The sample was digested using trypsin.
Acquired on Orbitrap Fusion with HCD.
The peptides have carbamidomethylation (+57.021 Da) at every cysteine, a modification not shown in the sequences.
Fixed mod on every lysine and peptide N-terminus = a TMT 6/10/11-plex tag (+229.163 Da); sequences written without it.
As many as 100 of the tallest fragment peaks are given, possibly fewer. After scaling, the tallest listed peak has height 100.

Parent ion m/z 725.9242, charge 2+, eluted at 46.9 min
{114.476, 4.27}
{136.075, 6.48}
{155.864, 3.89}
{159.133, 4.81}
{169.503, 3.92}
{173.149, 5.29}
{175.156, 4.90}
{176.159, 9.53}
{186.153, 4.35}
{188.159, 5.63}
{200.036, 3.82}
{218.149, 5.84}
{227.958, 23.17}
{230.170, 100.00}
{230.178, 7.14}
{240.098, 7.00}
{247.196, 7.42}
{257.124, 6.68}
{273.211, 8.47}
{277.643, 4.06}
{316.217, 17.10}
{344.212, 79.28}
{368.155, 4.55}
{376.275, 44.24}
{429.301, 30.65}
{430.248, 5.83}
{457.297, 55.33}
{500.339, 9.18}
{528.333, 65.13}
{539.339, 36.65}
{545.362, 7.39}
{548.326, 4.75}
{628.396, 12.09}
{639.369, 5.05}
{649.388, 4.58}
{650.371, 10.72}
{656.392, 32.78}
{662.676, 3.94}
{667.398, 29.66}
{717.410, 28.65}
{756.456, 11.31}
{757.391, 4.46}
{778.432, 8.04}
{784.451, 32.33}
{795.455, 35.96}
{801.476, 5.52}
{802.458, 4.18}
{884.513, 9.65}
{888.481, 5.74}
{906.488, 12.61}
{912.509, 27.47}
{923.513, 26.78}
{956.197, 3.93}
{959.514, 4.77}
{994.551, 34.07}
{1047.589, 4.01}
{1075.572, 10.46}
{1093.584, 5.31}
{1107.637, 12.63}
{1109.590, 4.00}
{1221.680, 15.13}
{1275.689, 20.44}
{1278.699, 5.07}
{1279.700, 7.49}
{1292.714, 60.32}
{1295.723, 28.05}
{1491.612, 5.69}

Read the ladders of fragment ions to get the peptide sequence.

Precursor m/z = 725.9242, charge = 2+, neutral mass = 1449.834 Da.

Take water plus a proton (19.018) as the start and read the y series from the C-terminus:
y1 376.275: +357.257 = K(+229.16)
y2 539.339: +163.064 = Y
y3 667.398: +128.059 = Q
y4 795.455: +128.057 = Q
y5 923.513: +128.058 = Q
y6 994.551: +71.038 = A
y7 1107.637: +113.086 = L/I
Taking the last y ion from MH+ leaves 343.20 = N with the terminal +229.16

Stepping through the b ions from the N-terminus, beginning from a proton (1.007):
b1 344.212: +343.205 = N with the terminal +229.16
b2 457.297: +113.085 = L/I
b3 528.333: +71.036 = A
b4 656.392: +128.059 = Q
b5 784.451: +128.059 = Q
b6 912.509: +128.058 = Q
b7 1075.572: +163.063 = Y
Subtract the last b ion from the whole peptide (MH+, less water): 357.26 = K(+229.16)

The match is the peptide NLAQQQYK. Its calculated mass is 1449.835 Da. The mass differences alone cannot distinguish L from I.

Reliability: confident
Ion assignments:
mz,ion
230.170,whole tag
344.212,b1
528.333,b3
457.297,b2
376.275,y1
539.339,y2
795.455,y4
994.551,y6
656.392,b4
784.451,b5
429.301,a2
667.398,y3
717.410,prec-NH3++
912.509,b6
923.513,y5
316.217,a1
1107.637,y7
906.488,y5-NH3
628.396,a4
756.456,a5
650.371,y3-NH3
1075.572,b7
884.513,a6
500.339,a3
778.432,y4-NH3
257.124,internal-QQ
136.075,imm. Y
639.369,b4-NH3
649.388,y3-H2O